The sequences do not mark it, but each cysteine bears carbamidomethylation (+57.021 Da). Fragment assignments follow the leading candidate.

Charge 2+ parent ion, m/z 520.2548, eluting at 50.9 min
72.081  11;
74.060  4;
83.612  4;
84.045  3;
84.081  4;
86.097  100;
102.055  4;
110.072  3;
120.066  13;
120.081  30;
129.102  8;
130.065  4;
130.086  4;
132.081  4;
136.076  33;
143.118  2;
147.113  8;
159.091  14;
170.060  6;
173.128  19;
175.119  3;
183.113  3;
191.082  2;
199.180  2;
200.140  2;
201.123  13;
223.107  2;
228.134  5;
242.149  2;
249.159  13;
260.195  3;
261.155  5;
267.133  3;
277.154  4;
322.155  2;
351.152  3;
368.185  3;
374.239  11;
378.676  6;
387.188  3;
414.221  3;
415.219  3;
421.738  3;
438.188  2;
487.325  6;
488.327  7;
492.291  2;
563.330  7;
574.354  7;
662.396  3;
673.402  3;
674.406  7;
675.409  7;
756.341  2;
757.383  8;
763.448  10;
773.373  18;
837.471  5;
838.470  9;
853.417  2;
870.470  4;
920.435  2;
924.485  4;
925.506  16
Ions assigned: 120.066 [y1 +T]; 267.133 [y2 +F]; 853.417 [y7]; 414.221 [b3 +WAR]; 773.373 [b6 +PFD]; 387.188 [b6^2]; 920.435 [b7 +F]; 102.055 [y1-18]; 756.341 [b6-17]; 378.676 [b6-17^2]; 74.060 [imm(T)]; 120.081 [imm(F)]; 159.091 [imm(W)]
Interpretation: WARPFDFT - 0.50; else something else - 0.50
Measured neutral mass: 1038.495 Da

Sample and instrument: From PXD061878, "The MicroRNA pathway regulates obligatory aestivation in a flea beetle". Material from Psylliodes chrysocephalus was analysed. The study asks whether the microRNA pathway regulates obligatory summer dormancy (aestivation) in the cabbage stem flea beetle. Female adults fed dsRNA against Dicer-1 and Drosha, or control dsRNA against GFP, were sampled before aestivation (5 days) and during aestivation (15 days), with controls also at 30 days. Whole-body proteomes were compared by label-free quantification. The sample: material: whole body, adult females (pool of 4). Proteolysis was carried out with trypsin. Acquired on Q Exactive with HCD.